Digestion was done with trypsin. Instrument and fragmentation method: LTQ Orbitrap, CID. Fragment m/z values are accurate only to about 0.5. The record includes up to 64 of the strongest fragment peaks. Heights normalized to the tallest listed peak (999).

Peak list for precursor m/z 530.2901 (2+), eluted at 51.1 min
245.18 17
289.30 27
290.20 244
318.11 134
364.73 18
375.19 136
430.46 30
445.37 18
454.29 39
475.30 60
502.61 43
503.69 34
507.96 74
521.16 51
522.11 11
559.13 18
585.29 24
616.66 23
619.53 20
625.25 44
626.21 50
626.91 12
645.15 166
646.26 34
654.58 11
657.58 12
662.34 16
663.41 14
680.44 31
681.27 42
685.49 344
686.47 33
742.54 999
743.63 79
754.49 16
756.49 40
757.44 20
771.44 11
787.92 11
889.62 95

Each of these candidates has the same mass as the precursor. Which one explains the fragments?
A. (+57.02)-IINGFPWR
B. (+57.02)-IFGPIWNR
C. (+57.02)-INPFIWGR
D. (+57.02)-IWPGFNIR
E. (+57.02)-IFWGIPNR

Option: B; peptide: (+57.02)-IFGPIWNR. Count the b and y ions that match: 3 for A, 10 for B, 2 for C, 3 for D and 6 for E.

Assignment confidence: 0.85
Peak annotations: 289.30 is y2, 475.30 is y3, 685.49 is y5, 742.54 is y6, 889.62 is y7, 318.11 is b2, 375.19 is b3, 585.29 is b5, 454.29 is b4-H2O, 290.20 is a2, 686.47 is y5 13C, 743.63 is y6 13C